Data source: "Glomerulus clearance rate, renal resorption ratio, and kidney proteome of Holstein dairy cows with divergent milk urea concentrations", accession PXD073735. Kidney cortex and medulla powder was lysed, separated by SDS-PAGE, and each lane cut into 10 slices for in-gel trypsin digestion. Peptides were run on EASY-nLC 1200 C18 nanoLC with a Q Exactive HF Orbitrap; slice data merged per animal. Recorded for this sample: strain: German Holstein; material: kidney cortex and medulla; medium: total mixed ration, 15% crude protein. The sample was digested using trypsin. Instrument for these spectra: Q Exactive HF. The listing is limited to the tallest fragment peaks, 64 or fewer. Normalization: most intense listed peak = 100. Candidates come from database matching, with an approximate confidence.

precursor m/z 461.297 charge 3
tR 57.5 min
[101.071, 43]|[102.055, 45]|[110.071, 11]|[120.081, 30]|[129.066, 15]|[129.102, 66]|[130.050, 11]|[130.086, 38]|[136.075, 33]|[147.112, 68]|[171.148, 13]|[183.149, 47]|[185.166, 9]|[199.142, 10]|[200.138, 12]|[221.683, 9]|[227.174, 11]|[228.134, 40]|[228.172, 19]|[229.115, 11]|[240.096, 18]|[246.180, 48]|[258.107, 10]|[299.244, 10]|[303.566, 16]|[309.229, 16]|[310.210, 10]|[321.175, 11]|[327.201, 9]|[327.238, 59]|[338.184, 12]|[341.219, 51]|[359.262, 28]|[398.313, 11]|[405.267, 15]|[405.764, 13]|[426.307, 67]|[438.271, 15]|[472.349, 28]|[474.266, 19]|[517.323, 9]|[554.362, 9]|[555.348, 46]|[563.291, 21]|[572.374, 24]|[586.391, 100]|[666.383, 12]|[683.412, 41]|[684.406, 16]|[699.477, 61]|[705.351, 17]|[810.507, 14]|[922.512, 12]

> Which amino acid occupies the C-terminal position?
It is lysine (K).

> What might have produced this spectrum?
1. KVVVEQLNLLVK (confidence 99%)

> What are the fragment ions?
101.07 Imm-Q
102.06 Imm-E
129.10 y1-H2O
130.09 y1-NH3
147.11 y1
171.15 VV-CO internal
199.14 VV internal
200.14 LN-CO internal
227.17 LL internal
228.13 LN internal
228.17 b2
240.10 EQ-H2O internal
246.18 y2
258.11 EQ internal
299.24 a3
309.23 b3-H2O
310.21 b3-NH3
327.24 b3
341.22 LNL internal
359.26 y3
398.31 a4
426.31 b4
472.35 y4
555.35 b5
586.39 y5
666.38 b6-NH3
683.41 b6
699.48 y6
810.51 y7-NH3

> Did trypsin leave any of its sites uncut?
Cleavage was missed after K1, for a total of 1.

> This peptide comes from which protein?
Mannose-6-phosphate isomerase (MPI, Q3SZI0), residues 207 to 218.